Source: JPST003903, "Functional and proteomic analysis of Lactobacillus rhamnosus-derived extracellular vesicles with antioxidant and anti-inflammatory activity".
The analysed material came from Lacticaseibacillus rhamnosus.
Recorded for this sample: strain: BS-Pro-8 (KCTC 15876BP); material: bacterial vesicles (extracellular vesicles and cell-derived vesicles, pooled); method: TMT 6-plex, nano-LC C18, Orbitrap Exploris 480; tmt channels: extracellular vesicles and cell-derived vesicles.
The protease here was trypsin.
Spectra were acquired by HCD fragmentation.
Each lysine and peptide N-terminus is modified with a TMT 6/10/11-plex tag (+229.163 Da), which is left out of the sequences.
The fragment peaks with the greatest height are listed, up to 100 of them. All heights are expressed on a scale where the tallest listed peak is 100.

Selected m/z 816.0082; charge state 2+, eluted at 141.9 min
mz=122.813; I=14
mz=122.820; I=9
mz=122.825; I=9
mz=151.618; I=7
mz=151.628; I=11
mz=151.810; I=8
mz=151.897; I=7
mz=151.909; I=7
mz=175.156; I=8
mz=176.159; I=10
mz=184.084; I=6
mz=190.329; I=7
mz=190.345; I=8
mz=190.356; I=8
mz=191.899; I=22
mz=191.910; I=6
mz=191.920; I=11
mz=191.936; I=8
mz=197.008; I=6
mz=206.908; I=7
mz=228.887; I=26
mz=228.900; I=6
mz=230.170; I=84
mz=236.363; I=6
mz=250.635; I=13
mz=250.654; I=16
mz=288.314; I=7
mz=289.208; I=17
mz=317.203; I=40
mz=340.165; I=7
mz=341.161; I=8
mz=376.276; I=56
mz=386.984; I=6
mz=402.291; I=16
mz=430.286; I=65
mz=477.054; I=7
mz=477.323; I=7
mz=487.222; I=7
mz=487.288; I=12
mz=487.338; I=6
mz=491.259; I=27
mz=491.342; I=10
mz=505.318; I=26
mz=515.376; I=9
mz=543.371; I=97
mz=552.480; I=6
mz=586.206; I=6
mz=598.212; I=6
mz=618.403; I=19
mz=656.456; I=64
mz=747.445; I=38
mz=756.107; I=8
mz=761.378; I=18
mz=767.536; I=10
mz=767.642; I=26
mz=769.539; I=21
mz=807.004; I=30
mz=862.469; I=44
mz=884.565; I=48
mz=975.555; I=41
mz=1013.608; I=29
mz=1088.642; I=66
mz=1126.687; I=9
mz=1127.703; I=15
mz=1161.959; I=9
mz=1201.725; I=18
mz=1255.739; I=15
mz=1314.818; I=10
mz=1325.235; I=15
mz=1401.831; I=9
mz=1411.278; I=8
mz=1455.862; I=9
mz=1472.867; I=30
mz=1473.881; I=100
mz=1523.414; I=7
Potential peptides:
  SLILLDEIEK 99%
PTMs: only the fixed ones
Chemical formula: C69[13C]8H133N13[15N]2O22
Error: +3.7 ppm
Backbone bonds with an ion: 9 of 9
Measured neutral mass: 1630.002 Da
Specificity: one end was not made by the enzyme
Order not fixed by the main ion series: none
Peak assignments: 230.170: whole tag | 289.208: a1 | 317.203: b1 | 376.276: y1 | 402.291: a2 | 430.286: b2 | 505.318: y2 | 515.376: a3 | 543.371: b3 | 618.403: y3 | 656.456: b4 | 747.445: y4 | 769.539: b5 | 807.004: precursor-H2O^2 | 862.469: y5 | 884.565: b6 | 975.555: y6 | 1013.608: b7 | 1088.642: y7 | 1126.687: b8 | 1201.725: y8 | 1255.739: b9 | 1314.818: y9